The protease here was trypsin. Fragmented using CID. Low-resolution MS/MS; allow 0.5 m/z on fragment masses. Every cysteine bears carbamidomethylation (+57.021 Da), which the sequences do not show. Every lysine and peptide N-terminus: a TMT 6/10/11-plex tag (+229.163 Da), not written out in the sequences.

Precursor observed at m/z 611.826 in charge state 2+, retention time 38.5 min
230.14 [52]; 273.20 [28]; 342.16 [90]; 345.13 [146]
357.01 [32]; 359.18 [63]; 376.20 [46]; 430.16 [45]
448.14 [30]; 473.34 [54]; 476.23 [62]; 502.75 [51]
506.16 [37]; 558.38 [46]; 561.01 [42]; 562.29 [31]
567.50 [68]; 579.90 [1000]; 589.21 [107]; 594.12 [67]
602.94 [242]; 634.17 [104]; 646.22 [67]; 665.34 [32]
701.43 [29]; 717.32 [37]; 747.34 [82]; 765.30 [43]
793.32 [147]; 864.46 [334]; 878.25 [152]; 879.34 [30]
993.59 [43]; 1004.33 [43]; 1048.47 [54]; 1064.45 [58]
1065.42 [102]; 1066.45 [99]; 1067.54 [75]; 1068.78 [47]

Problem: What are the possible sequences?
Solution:
  DMLGFAPSR (99%)

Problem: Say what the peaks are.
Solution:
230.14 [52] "unassigned"; 273.20 [28] "unassigned"; 342.16 [90] "y3-NH3"; 345.13 [146] "b1"
357.01 [32] "unassigned"; 359.18 [63] "y3"; 376.20 [46] "unassigned"; 430.16 [45] "y4"
448.14 [30] "a2"; 473.34 [54] "unassigned"; 476.23 [62] "b2"; 502.75 [51] "unassigned"
506.16 [37] "unassigned"; 558.38 [46] "unassigned"; 561.01 [42] "unassigned"; 562.29 [31] "unassigned"
567.50 [68] "unassigned"; 579.90 [1000] "unassigned"; 589.21 [107] "b3"; 594.12 [67] "unassigned"
602.94 [242] "parent-H2O^2"; 634.17 [104] "y6"; 646.22 [67] "b4"; 665.34 [32] "unassigned"
701.43 [29] "unassigned"; 717.32 [37] "unassigned"; 747.34 [82] "y7"; 765.30 [43] "unassigned"
793.32 [147] "b5"; 864.46 [334] "b6"; 878.25 [152] "y8"; 879.34 [30] "y8 13C"
993.59 [43] "unassigned"; 1004.33 [43] "unassigned"; 1048.47 [54] "b8"; 1064.45 [58] "unassigned"
1065.42 [102] "unassigned"; 1066.45 [99] "unassigned"; 1067.54 [75] "unassigned"; 1068.78 [47] "unassigned"

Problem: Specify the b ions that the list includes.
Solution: b1, b2, b3, b4, b5, b6 and b8.

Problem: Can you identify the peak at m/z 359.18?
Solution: The peak at m/z 359.18 comes from y3, that is, the last 3 residues (PSR), charge 1+.